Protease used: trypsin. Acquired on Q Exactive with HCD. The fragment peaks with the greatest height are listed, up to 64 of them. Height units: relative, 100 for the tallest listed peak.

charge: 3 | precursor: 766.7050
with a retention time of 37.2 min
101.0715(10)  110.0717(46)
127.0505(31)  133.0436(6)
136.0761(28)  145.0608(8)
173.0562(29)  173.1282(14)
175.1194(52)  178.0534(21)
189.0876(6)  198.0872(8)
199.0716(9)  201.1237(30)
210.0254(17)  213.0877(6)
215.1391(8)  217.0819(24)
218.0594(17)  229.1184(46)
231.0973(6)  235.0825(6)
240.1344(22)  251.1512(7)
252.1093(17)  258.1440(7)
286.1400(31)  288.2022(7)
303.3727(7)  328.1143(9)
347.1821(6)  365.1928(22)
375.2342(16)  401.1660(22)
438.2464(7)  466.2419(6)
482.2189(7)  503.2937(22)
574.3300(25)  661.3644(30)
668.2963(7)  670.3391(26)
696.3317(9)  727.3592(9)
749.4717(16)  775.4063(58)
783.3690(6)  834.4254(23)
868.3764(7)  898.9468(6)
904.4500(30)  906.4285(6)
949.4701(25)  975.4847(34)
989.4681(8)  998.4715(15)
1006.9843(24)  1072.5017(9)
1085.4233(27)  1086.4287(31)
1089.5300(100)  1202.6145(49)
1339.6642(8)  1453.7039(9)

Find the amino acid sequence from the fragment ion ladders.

The precursor m/z of 766.7050 at charge 3+ translates to a neutral mass of 2297.093 Da.

The y ions, taken from the C-terminus, build up from water plus a proton (19.018):
y1 175.1194: +156.1016 = R
y2 288.2022: +113.0828 = L/I
y3 375.2342: +87.0320 = S
y4 503.2937: +128.0595 = Q
y5 574.3300: +71.0363 = A
y6 661.3644: +87.0344 = S
y7 775.4063: +114.0419 = N
y8 904.4500: +129.0437 = E
y9 975.4847: +71.0347 = A
y10 1089.5300: +114.0453 = N
y11 1202.6145: +113.0845 = L/I
y12 1339.6642: +137.0497 = H
y13 1453.7039: +114.0397 = N
Gap from the last y ion to MH+: 844.40 = a gap, left open

With a proton (1.007) as the starting point, the b ladder from the N-terminus reads:
b2 173.0562: +172.0489 = a gap (could be D + G, in either order)
b3 286.1400: +113.0838 = L/I
b4 401.1660: +115.0260 = D

Given the precursor mass, the b ion at 401.1660 and the y ion at 1453.7039 break bonds that are 444.24 apart: a gap, left open

Putting the steps together: <gap 172.0489>LD<gap 444.24>NHLNAENSAQSLR. This is not a full sequence. Leu and Ile weigh the same, so both are written L.

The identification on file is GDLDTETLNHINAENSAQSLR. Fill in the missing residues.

GD accounts for the 172.0489 gap (calc. 172.048).
TETL accounts for the 444.24 gap (calc. 444.222).
The peptide's calculated mass is 2297.088 Da.

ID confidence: almost certain
Peak identities: 1089.5300: y10, 775.4063: y7, 175.1194: y1, 1202.6145: y11, 229.1184: internal DL, 110.0717: immonium H, 975.4847: y9, 286.1400: b3, 904.4500: y8, 201.1237: internal SL, 661.3644: y6, 173.0562: b2, 670.3391: y12^2, 574.3300: y5, 949.4701: y17^2, 217.0819: internal DT, 1006.9843: y18^2, 834.4254: y15^2, 401.1660: b4, 365.1928: internal LNH, 503.2937: y4, 252.1093: internal NH, 375.2342: y3, 998.4715: y18-NH3^2, 173.1282: internal SL-CO, 101.0715: immonium Q, 1453.7039: y13, 727.3592: y13^2, 1072.5017: y10-NH3, 199.0716: internal DT-H2O, 1339.6642: y12, 215.1391: internal TL, 145.0608: a2, 288.2022: y2, 251.1512: internal HI, 258.1440: a3, 466.2419: internal TLNH, 213.0877: internal TE-H2O, 898.9468: y16^2, 231.0973: internal TE, 189.0876: internal DT-CO